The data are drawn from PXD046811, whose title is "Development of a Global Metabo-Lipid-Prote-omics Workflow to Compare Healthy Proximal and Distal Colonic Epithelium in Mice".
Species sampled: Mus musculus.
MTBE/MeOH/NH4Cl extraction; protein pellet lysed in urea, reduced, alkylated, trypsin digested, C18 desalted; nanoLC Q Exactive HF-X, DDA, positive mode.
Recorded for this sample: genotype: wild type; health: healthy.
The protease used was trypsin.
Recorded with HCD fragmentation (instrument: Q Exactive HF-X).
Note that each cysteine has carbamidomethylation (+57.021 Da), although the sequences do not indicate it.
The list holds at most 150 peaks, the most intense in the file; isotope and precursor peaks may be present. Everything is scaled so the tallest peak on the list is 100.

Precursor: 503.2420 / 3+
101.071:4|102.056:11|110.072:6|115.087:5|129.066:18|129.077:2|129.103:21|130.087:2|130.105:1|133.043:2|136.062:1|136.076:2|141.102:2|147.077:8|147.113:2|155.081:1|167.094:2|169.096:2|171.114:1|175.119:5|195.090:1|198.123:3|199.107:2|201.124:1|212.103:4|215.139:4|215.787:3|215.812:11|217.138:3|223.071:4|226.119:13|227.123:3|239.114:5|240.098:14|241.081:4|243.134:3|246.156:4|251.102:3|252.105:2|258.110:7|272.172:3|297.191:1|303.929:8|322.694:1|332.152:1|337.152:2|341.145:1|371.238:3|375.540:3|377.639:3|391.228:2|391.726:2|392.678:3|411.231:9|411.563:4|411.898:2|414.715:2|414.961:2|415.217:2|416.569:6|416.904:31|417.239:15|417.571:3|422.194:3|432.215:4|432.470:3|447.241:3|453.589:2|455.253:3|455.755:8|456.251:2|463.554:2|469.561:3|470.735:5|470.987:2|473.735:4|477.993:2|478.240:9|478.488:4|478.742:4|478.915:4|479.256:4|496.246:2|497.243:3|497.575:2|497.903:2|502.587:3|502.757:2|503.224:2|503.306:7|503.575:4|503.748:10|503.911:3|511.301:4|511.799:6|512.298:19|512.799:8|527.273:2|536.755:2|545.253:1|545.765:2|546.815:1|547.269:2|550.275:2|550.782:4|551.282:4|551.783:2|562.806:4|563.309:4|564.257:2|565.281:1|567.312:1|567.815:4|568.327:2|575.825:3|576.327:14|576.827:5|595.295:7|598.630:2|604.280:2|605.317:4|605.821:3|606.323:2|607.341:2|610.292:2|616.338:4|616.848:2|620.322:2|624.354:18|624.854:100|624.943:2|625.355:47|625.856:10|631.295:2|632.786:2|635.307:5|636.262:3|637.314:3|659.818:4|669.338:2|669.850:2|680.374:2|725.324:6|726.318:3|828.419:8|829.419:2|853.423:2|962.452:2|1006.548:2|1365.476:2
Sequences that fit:
* THTDSIKDNSSFR (fairly high)
Chemical formula: C62H98N20O24
Monoisotopic mass: 1506.7063 Da
Error: -1.4 ppm
Intensity explained: 7%
Source protein: Eukaryotic translation initiation factor 4E type 2 (Eif4e2, Q9D334)
Location: 216-228
Protein's organism: Mus musculus
Precursor neutral mass: 1506.704 Da
Peaks accounted for: imm H at 110.07, y1 at 175.12, b2 at 239.11, y12^3 at 469.56, y4-18 at 478.24, y4 at 496.25, prec-18^3 at 497.24, prec-18^3 M+1 at 497.58, y9^2 at 527.27, y5 at 610.29, y11^2 at 635.31, y6 at 725.32, y7 at 853.42